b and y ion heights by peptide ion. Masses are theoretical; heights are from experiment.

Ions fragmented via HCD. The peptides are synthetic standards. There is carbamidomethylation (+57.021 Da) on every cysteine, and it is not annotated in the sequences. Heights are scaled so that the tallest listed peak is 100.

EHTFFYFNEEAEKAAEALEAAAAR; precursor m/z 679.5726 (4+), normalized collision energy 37
175.119 33 y1
194.619 4 y4++
230.137 3 y5++
246.156 16 y2
267.109 36 b2
317.193 35 y3
351.201 3 y7++
368.156 16 b3
388.230 56 y4
459.267 100 y5
515.225 10 b4
588.310 82 y6
662.293 26 b5
686.365 3 y14++
701.394 18 y7
772.431 12 y8
815.408 4 y16++
825.357 24 b6
872.429 5 y17++
901.474 7 y9
1043.548 16 y11
1215.510 4 b9
1344.553 4 b10
1544.633 5 b12

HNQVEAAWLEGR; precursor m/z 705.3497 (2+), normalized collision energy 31
175.119 8 y1
232.140 33 y2
252.109 100 b2
361.183 9 y3
380.168 25 b3
468.720 1 b8++
474.267 13 y4
479.236 20 b4
608.279 10 b5
636.820 1 y11++
660.346 20 y5
679.316 9 b6
731.383 23 y6
750.353 9 b7
802.421 41 y7
931.463 70 y8
936.432 5 b8
1030.532 61 y9
1049.516 3 b9
1158.590 69 y10
1178.559 5 b10
1272.633 72 y11

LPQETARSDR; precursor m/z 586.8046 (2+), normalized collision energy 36
175.119 87 y1
211.144 4 b2
353.186 6 y6++
481.736 5 y8++
530.263 100 y9++
569.293 7 b5
998.490 52 b9

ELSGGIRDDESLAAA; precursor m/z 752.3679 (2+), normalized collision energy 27
161.092 81 y2
232.129 36 y3
243.134 31 b2
330.166 7 b3
345.213 7 y4
432.245 3 y5
444.209 2 b5
472.228 6 b9++
536.749 14 b10++
580.265 100 b11++
636.807 74 b12++
672.326 72 b13++
707.844 15 b14++
713.394 5 b7
828.421 4 b8
943.448 17 b9
947.443 8 y9
1072.491 21 b10
1117.548 5 y11
1159.523 90 b11
1174.570 8 y12
1261.602 20 y13
1272.607 70 b12
1343.644 55 b13

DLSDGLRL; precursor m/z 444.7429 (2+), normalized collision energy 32
132.102 4 y1
229.118 13 b2
288.203 2 y2
316.150 3 b3
401.287 3 y3
458.309 48 y4
573.336 18 y5
660.367 100 y6
773.452 3 y7

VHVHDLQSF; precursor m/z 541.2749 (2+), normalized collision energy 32
166.086 100 y1
237.135 68 b2
253.118 88 y2
294.648 42 b5++
336.203 34 b3
351.190 30 b6++
381.177 5 y3
415.219 59 b7++
458.735 15 b8++
473.262 19 b4
491.741 4 y8++
588.289 84 b5
701.373 79 b6
746.347 3 y6
829.432 46 b7
845.415 9 y7
916.464 9 b8

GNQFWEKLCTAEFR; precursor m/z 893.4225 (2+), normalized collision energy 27
172.072 7 b2
175.119 15 y1
300.130 56 b3
322.187 61 y2
447.199 41 b4
451.230 12 y3
512.766 3 y8++
522.267 20 y4
577.287 3 y9++
623.315 27 y5
633.278 27 b5
670.327 28 y10++
743.861 47 y11++
762.321 27 b6
783.345 89 y6
807.890 35 y12++
864.912 11 y13++
890.416 6 b7
896.429 100 y7
1003.500 43 b8
1024.524 86 y8
1153.567 79 y9
1163.530 10 b9
1264.578 3 b10
1335.615 3 b11
1339.646 66 y10
1464.658 17 b12
1486.715 20 y11
1611.726 2 b13

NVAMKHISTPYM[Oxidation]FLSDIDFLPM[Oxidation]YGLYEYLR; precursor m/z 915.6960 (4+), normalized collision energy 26
175.119 4 y1
214.119 4 b2
285.156 2 b3
288.203 2 y2
372.190 2 y5++
451.266 6 y3
550.611 2 b14+++
580.309 7 y4
612.292 2 y9++
660.818 100 y10++
681.350 3 b6
695.336 6 b12++
717.360 7 y11++
743.372 9 y5
768.871 8 b13++
794.434 3 b7
825.413 9 b14++
856.456 5 y6
868.929 4 b15++
913.478 17 y7
926.442 10 b16++
982.984 3 b17++
1040.498 26 b18++
1076.541 14 y8
1114.032 19 b19++
1170.574 17 b20++
1320.629 39 y10

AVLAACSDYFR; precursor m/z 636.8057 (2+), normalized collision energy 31
171.113 46 b2
175.119 7 y1
284.197 40 b3
322.187 4 y2
355.234 12 b4
424.174 7 y6++
426.271 4 b5
459.692 5 y7++
485.251 15 y3
495.211 3 y8++
551.753 5 y9++
600.278 7 y4
601.287 1 y10++
687.310 30 y5
847.340 58 y6
918.377 100 y7
989.415 98 y8
1102.499 47 y9

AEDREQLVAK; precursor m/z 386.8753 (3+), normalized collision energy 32
147.113 87 y1
201.087 26 b2
218.150 100 y2
236.611 2 b4++
317.218 27 y3
422.256 15 y7++
430.302 12 y4
472.215 5 b4
479.769 53 y8++
544.291 30 y9++
558.361 3 y5
601.258 8 b5
687.404 2 y6
729.316 22 b6
941.469 15 b8

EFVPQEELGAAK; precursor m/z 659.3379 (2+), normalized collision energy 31
147.113 9 y1
218.150 3 y2
277.118 63 b2
346.208 5 y4
376.187 6 b3
459.293 5 y5
471.748 100 y9++
521.282 7 y10++
588.335 4 y6
717.378 12 y7
845.436 10 y8
942.489 90 y9
1041.557 4 y10

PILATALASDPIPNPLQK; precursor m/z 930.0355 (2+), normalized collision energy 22
147.113 14 y1
211.144 18 b2
275.171 15 y2
324.228 19 b3
395.265 26 b4
485.308 44 y4
496.313 18 b5
567.350 42 b6
599.351 4 y5
680.434 45 b7
696.404 100 y6
751.471 46 b8
838.503 22 b9
906.541 84 y8
953.530 58 b10
1021.568 34 y9
1108.600 54 y10
1163.667 35 b12
1179.637 47 y11
1292.721 25 y12
1363.758 11 y13
1374.763 9 b14
1464.806 11 y14
1535.843 5 y15

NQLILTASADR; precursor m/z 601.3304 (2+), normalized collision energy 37
175.119 36 y1
243.109 100 b2
260.130 1 y5++
290.146 2 y2
356.193 56 b3
361.183 3 y3
367.196 1 y7++
448.215 9 y4
469.277 4 b4
519.252 15 y5
582.361 1 b5
620.300 35 y6
733.384 62 y7
846.468 44 y8
959.552 32 y9
1087.611 1 y10

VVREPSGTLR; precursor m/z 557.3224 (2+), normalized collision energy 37
175.119 95 y1
199.144 19 b2
288.203 4 y2
315.682 5 y6++
355.245 24 b3
413.725 4 b8++
446.272 6 y4
458.254 10 y8++
484.288 21 b4
507.788 7 y9++
533.304 7 y5
630.357 100 y6
668.373 5 b6
725.394 14 b7
759.400 41 y7
826.442 36 b8
939.526 16 b9